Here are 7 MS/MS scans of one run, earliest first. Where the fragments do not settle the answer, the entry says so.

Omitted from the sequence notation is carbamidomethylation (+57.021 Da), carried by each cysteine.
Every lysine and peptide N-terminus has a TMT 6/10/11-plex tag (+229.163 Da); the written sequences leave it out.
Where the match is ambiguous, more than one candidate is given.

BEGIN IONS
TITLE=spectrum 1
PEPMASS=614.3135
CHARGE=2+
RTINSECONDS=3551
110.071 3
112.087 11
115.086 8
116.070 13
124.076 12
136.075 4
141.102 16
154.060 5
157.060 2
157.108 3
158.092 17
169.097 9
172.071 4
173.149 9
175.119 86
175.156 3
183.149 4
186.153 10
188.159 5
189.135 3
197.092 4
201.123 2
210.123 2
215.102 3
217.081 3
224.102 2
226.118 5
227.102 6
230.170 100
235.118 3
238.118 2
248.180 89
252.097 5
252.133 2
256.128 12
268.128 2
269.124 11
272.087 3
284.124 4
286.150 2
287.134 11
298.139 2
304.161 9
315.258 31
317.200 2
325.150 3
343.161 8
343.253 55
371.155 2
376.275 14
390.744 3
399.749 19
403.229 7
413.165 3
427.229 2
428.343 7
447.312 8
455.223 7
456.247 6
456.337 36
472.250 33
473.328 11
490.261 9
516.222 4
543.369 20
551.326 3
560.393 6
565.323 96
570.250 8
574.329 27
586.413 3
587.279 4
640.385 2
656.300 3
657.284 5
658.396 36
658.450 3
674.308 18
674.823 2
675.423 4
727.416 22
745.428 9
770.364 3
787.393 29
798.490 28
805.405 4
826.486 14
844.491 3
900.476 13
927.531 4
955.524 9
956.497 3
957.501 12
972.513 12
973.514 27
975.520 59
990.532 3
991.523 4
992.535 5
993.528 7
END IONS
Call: LISDS[+79.9663]VER, very high
Elemental formula: C46[13C]4H88N12[15N]O20P; Share of listed intensity explained: 51%; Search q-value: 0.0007
Assignments: 112.087 is immonium R-NH3, 157.108 is y1-H2O, 158.092 is y1-NH3, 175.119 is y1, 201.123 is internal-IS, 230.170 is tag ion, 286.150 is y2-H2O, 287.134 is y2-NH3, 304.161 is y2, 315.258 is a1, 343.253 is b1, 403.229 is y3, 428.343 is a2, 456.337 is b2, 472.250 is y4-H3PO4, 543.369 is b3, 565.323 is precursor-H3PO4²⁺, 587.279 is y5-H3PO4, 640.385 is b4-H2O, 658.396 is b4, 674.308 is y6-H3PO4, 727.416 is b5-H3PO4, 787.393 is y7-H3PO4, 826.486 is b6-H3PO4, 955.524 is b7-H3PO4

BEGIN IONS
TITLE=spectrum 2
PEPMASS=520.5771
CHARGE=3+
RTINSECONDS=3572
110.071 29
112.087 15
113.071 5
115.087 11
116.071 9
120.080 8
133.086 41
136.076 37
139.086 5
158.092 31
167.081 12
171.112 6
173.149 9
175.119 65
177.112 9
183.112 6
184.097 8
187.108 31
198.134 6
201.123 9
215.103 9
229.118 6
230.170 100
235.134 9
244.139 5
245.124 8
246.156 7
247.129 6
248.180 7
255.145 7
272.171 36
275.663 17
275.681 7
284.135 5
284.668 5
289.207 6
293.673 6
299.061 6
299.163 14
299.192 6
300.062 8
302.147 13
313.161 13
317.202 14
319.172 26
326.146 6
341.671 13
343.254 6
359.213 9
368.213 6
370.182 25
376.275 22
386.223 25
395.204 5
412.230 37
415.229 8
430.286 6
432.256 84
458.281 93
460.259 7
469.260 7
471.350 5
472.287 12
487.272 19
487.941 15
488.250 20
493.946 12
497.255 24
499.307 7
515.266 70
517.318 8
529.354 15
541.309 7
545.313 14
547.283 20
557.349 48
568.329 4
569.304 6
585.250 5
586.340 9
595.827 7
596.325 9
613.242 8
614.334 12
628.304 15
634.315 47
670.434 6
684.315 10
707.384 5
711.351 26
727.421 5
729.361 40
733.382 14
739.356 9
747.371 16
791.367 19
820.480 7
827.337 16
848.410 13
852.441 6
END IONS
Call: SS[+79.9663]EVDVSDLGSR, high
Elemental formula: C57[13C]4H104N16[15N]O28P; Share of listed intensity explained: 39%; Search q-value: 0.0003
Assignments: 112.087 is immonium R-NH3, 158.092 is y1-NH3, 175.119 is y1, 230.170 is tag ion, 244.139 is y2-H2O, 245.124 is y2-NH3, 289.207 is a1, 302.147 is y3-NH3, 317.202 is b1, 319.172 is y3, 386.223 is b2-H3PO4, 415.229 is y4-NH3, 432.256 is y4, 515.266 is b3-H3PO4, 547.283 is y5, 585.250 is a3, 613.242 is b3, 614.334 is b4-H3PO4, 634.315 is y6, 729.361 is b5-H3PO4, 733.382 is y7, 827.337 is b5, 848.410 is y8

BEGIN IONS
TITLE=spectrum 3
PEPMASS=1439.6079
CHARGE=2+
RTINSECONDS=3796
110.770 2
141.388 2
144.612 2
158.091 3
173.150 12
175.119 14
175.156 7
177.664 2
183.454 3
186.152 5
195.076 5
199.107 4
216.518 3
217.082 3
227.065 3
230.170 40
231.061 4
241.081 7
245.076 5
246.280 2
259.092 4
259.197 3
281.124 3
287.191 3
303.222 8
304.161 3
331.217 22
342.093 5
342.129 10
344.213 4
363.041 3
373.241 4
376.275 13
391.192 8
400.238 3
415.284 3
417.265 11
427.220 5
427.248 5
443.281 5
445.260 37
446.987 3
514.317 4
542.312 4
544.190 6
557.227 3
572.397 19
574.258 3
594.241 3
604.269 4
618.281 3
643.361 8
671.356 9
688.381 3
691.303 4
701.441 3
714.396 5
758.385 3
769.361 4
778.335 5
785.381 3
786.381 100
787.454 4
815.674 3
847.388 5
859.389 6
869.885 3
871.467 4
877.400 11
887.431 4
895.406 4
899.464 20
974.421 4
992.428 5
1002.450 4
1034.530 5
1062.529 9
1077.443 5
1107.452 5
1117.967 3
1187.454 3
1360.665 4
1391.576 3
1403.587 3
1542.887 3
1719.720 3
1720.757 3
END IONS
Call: TNPEDIYPSNPTDDDVSSGSS[+79.9663]SER, low; TNPEDIYPSNPTDDDVSSGS[+79.9663]SSER, very low; TNPEDIYPSNPTDDDVSS[+79.9663]GSSSER, very low
Assignments, taking the likeliest candidate: 158.091 is y1-NH3, 175.119 is y1, 199.107 is internal-PT, 217.082 is internal-TD, 227.065 is internal-ED-H2O, 230.170 is tag ion, 231.061 is internal-DD, 245.076 is internal-ED, 303.222 is a1, 304.161 is y2, 331.217 is b1, 342.129 is internal-PED, 391.192 is y3, 417.265 is a2, 427.248 is b2-H2O, 445.260 is b2, 514.317 is a3, 542.312 is b3, 544.190 is internal-PTDDD, 604.269 is y6-H3PO4, 643.361 is a4, 671.356 is b4, 691.303 is y7-H3PO4, 758.385 is a5, 769.361 is b5-NH3, 778.335 is y8-H3PO4, 786.381 is b5, 871.467 is a6, 877.400 is y9-H3PO4, 899.464 is b6, 992.428 is y10-H3PO4, 1034.530 is a7, 1062.529 is b7, 1107.452 is y11-H3PO4, 1360.665 is b10

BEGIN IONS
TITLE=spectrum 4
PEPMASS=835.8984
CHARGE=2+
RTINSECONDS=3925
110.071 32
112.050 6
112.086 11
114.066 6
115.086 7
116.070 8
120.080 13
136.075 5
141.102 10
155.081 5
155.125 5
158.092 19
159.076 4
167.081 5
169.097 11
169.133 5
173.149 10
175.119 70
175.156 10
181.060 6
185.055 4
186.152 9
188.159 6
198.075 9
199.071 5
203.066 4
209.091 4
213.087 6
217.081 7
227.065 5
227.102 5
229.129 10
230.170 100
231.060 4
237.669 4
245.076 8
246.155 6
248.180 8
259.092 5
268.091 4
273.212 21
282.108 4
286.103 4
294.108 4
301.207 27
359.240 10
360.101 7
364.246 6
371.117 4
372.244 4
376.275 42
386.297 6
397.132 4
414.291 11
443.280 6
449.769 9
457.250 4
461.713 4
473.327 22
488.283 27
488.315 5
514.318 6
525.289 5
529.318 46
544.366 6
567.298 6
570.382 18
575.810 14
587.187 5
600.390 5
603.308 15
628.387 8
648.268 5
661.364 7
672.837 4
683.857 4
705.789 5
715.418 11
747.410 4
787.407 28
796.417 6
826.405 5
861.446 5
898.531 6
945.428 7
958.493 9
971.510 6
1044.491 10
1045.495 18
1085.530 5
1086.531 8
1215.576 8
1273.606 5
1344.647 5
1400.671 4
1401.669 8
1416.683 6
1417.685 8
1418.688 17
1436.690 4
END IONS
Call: ALDVSAS[+79.9663]DDEIAR, high; ALDVS[+79.9663]ASDDEIAR, very low
Elemental formula: C63[13C]4H113N17[15N]O29P; Share of listed intensity explained: 41%; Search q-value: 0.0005
Assignments, taking the likeliest candidate: 112.086 is immonium R-NH3, 158.092 is y1-NH3, 175.119 is y1, 229.129 is y2-NH3, 230.170 is tag ion, 246.155 is y2, 273.212 is a1, 301.207 is b1, 359.240 is y3, 360.101 is internal-DDE, 386.297 is a2, 414.291 is b2, 488.283 is y4, 529.318 is b3, 600.390 is a4, 603.308 is y5, 628.387 is b4, 715.418 is b5, 945.428 is y9-H3PO4, 1044.491 is y10-H3PO4, 1085.530 is b9-H3PO4

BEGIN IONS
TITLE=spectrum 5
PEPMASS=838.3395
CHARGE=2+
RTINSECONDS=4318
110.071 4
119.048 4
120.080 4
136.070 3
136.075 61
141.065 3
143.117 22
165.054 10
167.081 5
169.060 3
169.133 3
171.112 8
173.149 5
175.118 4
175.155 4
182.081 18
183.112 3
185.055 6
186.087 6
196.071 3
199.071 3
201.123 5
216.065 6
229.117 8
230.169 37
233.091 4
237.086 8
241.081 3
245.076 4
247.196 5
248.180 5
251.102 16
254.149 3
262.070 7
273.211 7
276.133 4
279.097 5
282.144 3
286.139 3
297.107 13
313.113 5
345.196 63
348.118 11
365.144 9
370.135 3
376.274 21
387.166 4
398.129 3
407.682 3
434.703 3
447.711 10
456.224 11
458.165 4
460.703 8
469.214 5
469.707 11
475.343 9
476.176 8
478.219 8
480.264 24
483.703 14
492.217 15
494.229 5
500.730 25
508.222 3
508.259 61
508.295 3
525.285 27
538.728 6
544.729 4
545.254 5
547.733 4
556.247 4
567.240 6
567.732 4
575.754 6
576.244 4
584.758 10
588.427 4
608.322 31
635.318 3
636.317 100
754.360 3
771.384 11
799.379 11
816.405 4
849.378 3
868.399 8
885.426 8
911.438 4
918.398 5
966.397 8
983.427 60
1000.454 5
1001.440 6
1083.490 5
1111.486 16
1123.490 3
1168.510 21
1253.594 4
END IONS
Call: DYQYS[+79.9663]DQGIDY, very high
Elemental formula: C68[13C]4H100N14[15N]O29P; Share of listed intensity explained: 55%; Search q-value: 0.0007
Assignments: 136.075 is immonium Y, 143.117 is internal-GI-CO, 171.112 is internal-GI, 182.081 is y1, 186.087 is internal-QG, 201.123 is internal-ID-CO, 229.117 is internal-ID, 230.169 is tag ion, 279.097 is y2-H2O, 286.139 is internal-GID, 297.107 is y2, 345.196 is b1, 480.264 is a2, 508.259 is b2, 608.322 is a3, 636.317 is b3, 771.384 is a4, 799.379 is b4, 868.399 is b5-H3PO4, 983.427 is b6-H3PO4, 1111.486 is b7-H3PO4, 1168.510 is b8-H3PO4

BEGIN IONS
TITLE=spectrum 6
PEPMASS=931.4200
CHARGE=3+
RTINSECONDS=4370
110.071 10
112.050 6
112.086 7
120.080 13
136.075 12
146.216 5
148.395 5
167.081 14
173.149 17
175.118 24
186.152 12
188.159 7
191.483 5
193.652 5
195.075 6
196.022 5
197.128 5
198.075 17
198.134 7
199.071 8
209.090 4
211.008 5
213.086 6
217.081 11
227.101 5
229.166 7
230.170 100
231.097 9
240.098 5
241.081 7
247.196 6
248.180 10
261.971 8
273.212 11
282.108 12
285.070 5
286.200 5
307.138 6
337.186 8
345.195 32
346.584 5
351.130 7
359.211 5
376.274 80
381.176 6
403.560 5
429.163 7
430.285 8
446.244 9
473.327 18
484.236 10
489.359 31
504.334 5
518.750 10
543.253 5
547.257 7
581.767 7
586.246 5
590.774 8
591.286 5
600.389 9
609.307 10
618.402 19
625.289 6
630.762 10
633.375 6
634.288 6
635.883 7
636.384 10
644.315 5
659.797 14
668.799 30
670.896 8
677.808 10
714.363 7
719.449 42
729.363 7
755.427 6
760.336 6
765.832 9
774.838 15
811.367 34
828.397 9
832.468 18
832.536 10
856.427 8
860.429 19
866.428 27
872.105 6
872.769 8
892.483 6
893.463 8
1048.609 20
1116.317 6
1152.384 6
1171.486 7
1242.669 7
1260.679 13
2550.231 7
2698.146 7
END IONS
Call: DTYSDRS[+79.9663]GSSS[+79.9663]PDSEITELK, high
Elemental formula: C104[13C]8H182N26[15N]2O50P2; Share of listed intensity explained: 42%
Assignments: 112.086 is immonium R-NH3, 136.075 is immonium Y, 230.170 is tag ion, 345.195 is b1, 376.274 is y1, 429.163 is internal-PDSE, 446.244 is b2, 484.236 is b6²⁺, 489.359 is y2, 518.750 is b7-H3PO4²⁺, 547.257 is b8-H3PO4²⁺, 590.774 is b9-H3PO4²⁺, 600.389 is y3-H2O, 609.307 is b3, 618.402 is y3, 630.762 is b9-H2O²⁺, 634.288 is b10-H3PO4²⁺, 719.449 is y4, 811.367 is b5, 832.536 is y5, 1048.609 is y7, 1242.669 is y9-H2O, 1260.679 is y9

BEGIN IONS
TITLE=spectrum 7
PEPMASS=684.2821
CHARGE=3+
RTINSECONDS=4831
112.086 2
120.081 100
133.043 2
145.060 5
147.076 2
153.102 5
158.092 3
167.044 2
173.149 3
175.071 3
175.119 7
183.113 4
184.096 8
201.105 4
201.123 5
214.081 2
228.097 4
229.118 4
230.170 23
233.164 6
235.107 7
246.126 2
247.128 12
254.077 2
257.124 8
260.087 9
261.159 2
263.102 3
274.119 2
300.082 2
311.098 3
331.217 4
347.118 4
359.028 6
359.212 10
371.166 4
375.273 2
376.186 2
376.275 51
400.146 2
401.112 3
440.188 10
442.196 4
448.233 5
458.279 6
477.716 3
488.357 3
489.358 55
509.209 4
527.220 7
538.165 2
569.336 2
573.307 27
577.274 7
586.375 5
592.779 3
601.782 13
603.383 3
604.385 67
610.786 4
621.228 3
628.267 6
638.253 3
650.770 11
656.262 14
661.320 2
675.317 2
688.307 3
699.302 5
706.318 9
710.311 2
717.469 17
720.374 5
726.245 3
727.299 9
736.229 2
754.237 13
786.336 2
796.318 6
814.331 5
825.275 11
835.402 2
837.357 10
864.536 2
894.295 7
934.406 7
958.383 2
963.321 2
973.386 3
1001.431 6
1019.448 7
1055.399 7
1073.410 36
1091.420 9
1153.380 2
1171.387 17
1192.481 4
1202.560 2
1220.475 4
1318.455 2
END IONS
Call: EVDFDS[+79.9663]DPMEECLR, very high
Elemental formula: C79[13C]4H129N19[15N]O34PS2; Share of listed intensity explained: 29%; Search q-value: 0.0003
Assignments: 112.086 is immonium R-NH3, 120.081 is immonium F, 133.043 is immonium C(cam), 158.092 is y1-NH3, 175.119 is y1, 230.170 is tag ion, 331.217 is a1, 359.212 is b1, 448.233 is y3, 458.279 is b2, 573.307 is b3, 577.274 is y4, 688.307 is y5-H2O, 706.318 is y5, 720.374 is b4, 835.402 is b5, 837.357 is y6, 934.406 is y7, 1019.448 is b7-H3PO4

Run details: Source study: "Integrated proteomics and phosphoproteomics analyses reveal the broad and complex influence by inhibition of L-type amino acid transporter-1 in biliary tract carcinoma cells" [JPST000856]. The sample is from Homo sapiens. Experimental condition: strain: HuCCT1; material: biliary tract cancer cells; extract: IMAC phosphopeptide enrichment. The proteins had been digested by trypsin. The instrument in this experiment was Q Exactive.